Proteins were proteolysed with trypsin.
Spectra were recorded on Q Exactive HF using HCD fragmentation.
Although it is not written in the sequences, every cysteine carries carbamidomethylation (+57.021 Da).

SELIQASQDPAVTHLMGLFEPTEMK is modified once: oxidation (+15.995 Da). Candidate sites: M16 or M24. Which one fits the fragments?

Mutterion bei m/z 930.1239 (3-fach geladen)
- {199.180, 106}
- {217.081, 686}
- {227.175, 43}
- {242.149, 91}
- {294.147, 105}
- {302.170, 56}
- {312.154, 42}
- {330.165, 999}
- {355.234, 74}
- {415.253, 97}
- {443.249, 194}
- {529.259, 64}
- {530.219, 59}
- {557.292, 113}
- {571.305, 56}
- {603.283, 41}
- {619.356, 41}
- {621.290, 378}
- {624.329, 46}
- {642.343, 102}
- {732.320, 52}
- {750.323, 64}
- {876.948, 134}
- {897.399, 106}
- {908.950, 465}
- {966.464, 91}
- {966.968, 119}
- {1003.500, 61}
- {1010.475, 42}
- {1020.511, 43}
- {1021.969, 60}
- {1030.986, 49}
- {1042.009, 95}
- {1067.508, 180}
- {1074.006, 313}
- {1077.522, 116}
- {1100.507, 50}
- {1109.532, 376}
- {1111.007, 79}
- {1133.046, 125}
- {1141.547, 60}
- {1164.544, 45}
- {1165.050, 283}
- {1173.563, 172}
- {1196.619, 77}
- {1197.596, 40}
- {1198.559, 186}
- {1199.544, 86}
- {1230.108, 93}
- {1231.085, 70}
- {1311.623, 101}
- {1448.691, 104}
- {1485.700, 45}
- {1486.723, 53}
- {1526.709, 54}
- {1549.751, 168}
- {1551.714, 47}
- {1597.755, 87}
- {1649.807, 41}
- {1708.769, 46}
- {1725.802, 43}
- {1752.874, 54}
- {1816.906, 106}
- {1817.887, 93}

SELIQASQDPAVTHLMGLFEPTEM(+15.99)K, with M24 as the site. Localization to M24 is in line with y5 at 621.290, y9 at 1067.508 and b21++ at 1133.046; localization to M16 is not.

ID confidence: 99%
Explained peaks: [(199.180, "internal-LI-CO"), (217.081, "b2"), (227.175, "internal-LI"), (242.149, "internal-IQ"), (294.147, "y2"), (302.170, "a3"), (312.154, "b3-H2O"), (330.165, "b3"), (355.234, "internal-LIQ"), (415.253, "a4"), (443.249, "b4"), (557.292, "y5-CH4SO"), (571.305, "b5"), (603.283, "y5-H2O"), (619.356, "internal-PAVTHL"), (621.290, "y5"), (624.329, "b6-H2O"), (642.343, "b6"), (732.320, "y6-H2O"), (750.323, "y6"), (876.948, "y16-CH4SO++"), (897.399, "y7"), (908.950, "y16++"), (966.464, "y17++"), (966.968, "y17++ isotope"), (1010.475, "y8"), (1021.969, "y18-NH3++"), (1042.009, "y19-CH4SO++"), (1067.508, "y9"), (1074.006, "y19++"), (1077.522, "y20-CH4SO++"), (1100.507, "y20-H2O++"), (1109.532, "y20++"), (1133.046, "b21++"), (1164.544, "y21-H2O++"), (1165.050, "y21-NH3++"), (1173.563, "y21++"), (1198.559, "y10"), (1230.108, "y22++"), (1311.623, "y11"), (1448.691, "y12"), (1549.751, "y13"), (1816.906, "y16")]